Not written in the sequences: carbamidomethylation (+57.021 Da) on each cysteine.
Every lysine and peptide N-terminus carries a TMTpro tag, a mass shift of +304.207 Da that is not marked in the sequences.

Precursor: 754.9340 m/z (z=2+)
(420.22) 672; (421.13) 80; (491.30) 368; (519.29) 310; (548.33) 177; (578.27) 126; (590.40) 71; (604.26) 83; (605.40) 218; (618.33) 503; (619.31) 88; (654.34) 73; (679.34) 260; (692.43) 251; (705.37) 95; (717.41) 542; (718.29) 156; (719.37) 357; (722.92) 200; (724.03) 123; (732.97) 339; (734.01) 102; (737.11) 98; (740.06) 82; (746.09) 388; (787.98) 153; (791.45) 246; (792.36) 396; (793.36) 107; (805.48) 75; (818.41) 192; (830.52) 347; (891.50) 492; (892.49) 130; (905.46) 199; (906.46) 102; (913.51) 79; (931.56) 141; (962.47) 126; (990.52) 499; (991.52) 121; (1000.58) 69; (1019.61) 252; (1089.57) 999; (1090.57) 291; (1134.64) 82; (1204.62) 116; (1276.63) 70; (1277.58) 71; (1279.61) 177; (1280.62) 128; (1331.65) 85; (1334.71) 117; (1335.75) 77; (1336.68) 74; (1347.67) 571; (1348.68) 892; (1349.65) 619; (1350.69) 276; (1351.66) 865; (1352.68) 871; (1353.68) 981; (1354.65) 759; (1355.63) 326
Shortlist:
1) DVVVLTSSQTR (high, 99%)
Mods: only the fixed ones; Formula: C58[13C]7H114N16[15N]2O22; Calculated mass: 1507.8531 Da; Error: +0.3 ppm; Protein: Retinol-binding protein 3 (RBP3, P10745); Protein positions: 226-236; Order not fixed by the main ion series: S7-T10
Annotated peaks:
(420.22) 672 (b1); (421.13) 80 (b1 13C); (491.30) 368 (a2 or y4); (519.29) 310 (b2); (548.33) 177 (unknown); (578.27) 126 (y5); (590.40) 71 (a3); (604.26) 83 (unknown); (605.40) 218 (unknown); (618.33) 503 (b3); (619.31) 88 (b3 13C); (654.34) 73 (unknown); (679.34) 260 (y6); (692.43) 251 (unknown); (705.37) 95 (unknown); (717.41) 542 (b4); (718.29) 156 (b4 13C); (719.37) 357 (unknown); (722.92) 200 (unknown); (724.03) 123 (unknown); (732.97) 339 (unknown); (734.01) 102 (unknown); (737.11) 98 (unknown); (740.06) 82 (unknown); (746.09) 388 (parent-H2O^2+); (787.98) 153 (unknown); (791.45) 246 (unknown); (792.36) 396 (y7); (793.36) 107 (y7 13C); (805.48) 75 (unknown); (818.41) 192 (unknown); (830.52) 347 (b5); (891.50) 492 (y8); (892.49) 130 (y8 13C); (905.46) 199 (unknown); (906.46) 102 (unknown); (913.51) 79 (b6-H2O); (931.56) 141 (b6); (962.47) 126 (unknown); (990.52) 499 (y9); (991.52) 121 (y9 13C); (1000.58) 69 (b7-H2O); (1019.61) 252 (unknown); (1089.57) 999 (y10); (1090.57) 291 (y10 13C); (1134.64) 82 (unknown); (1204.62) 116 (unknown); (1276.63) 70 (unknown); (1277.58) 71 (unknown); (1279.61) 177 (unknown); (1280.62) 128 (unknown); (1331.65) 85 (unknown); (1334.71) 117 (b10); (1335.75) 77 (b10 13C); (1336.68) 74 (unknown); (1347.67) 571 (unknown); (1348.68) 892 (unknown); (1349.65) 619 (unknown); (1350.69) 276 (unknown); (1351.66) 865 (unknown); (1352.68) 871 (unknown); (1353.68) 981 (unknown); (1354.65) 759 (unknown); (1355.63) 326 (unknown)

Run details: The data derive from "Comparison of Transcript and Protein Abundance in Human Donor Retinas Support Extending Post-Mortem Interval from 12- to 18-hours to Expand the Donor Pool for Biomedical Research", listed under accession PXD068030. This one is from Homo sapiens. Retina punches were lysed in SDS/TEAB by bead beating and sonication, then S-Trap trypsin digested and TMTpro 16-plex labelled. The mixture was split into 20 online high-pH fractions, then run on low-pH 140-min RP LC on an Orbitrap Eclipse with SPS-MS3. The sample: material: retina (macular punch inferior to fovea); mixed in multiplex: post-mortem interval 12 h and 18 h, 7 donors; fraction: high pH fraction 22% acetonitrile. Protein digestion was performed with trypsin. For these measurements the instrument was Orbitrap Eclipse and fragmentation was done by CID. MS2 resolution: low (0.5 m/z tolerance).